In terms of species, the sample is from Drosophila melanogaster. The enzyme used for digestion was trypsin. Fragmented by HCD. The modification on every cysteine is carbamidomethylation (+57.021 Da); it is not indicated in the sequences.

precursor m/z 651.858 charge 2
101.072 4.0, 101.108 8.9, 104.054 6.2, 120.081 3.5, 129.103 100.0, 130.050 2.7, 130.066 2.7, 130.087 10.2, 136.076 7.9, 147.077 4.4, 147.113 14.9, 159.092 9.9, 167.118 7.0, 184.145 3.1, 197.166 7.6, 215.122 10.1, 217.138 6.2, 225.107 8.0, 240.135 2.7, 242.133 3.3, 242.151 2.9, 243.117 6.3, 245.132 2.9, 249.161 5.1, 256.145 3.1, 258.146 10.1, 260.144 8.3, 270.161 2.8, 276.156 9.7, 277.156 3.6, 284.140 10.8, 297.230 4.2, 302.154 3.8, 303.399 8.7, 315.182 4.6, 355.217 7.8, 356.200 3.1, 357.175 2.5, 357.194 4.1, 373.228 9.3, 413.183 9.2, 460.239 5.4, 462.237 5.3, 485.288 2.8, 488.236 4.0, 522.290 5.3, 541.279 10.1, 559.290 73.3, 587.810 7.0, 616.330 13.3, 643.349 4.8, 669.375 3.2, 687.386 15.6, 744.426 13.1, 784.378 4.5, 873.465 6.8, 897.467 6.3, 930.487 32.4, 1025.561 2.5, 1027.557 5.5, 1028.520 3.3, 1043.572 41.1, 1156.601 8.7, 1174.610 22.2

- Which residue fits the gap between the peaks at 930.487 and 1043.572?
  Spacing 113.085 -> leucine or isoleucine (L/I), residue mass 113.084.

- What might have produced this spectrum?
  #1 KMLGWKPWEK (confidence 99%)

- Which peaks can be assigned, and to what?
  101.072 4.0 n/a, 101.108 8.9 a1, 104.054 6.2 imm M, 120.081 3.5 n/a, 129.103 100.0 y1-H2O, 130.050 2.7 n/a, 130.066 2.7 n/a, 130.087 10.2 y1-NH3, 136.076 7.9 n/a, 147.077 4.4 n/a, 147.113 14.9 y1, 159.092 9.9 imm W, 167.118 7.0 n/a, 184.145 3.1 n/a, 197.166 7.6 n/a, 215.122 10.1 n/a, 217.138 6.2 int. ML-CO, 225.107 8.0 n/a, 240.135 2.7 n/a, 242.133 3.3 b2-H2O, 242.151 2.9 n/a, 243.117 6.3 b2-NH3, 245.132 2.9 int. ML, 249.161 5.1 n/a, 256.145 3.1 int. PW-CO, 258.146 10.1 y2-H2O, 260.144 8.3 b2, 270.161 2.8 n/a, 276.156 9.7 y2, 277.156 3.6 n/a, 284.140 10.8 int. PW, 297.230 4.2 n/a, 302.154 3.8 int. MLG, 303.399 8.7 n/a, 315.182 4.6 int. WK, 355.217 7.8 b3-H2O, 356.200 3.1 b3-NH3, 357.175 2.5 n/a, 357.194 4.1 int. LGW, 373.228 9.3 b3, 413.183 9.2 int. PWE, 460.239 5.4 n/a, 462.237 5.3 y3, 485.288 2.8 int. LGWK, 488.236 4.0 int. MLGW, 522.290 5.3 y8^2, 541.279 10.1 y4-H2O, 559.290 73.3 y4, 587.810 7.0 y9^2, 616.330 13.3 b5, 643.349 4.8 parent-NH3^2, 669.375 3.2 y5-H2O, 687.386 15.6 y5, 744.426 13.1 b6, 784.378 4.5 n/a, 873.465 6.8 y6, 897.467 6.3 n/a, 930.487 32.4 y7, 1025.561 2.5 y8-H2O, 1027.557 5.5 b8, 1028.520 3.3 n/a, 1043.572 41.1 y8, 1156.601 8.7 b9, 1174.610 22.2 y9

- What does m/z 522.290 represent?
  The ion at m/z 522.290 is y8^2, corresponding to the last 8 residues (LGWKPWEK), charge 2+.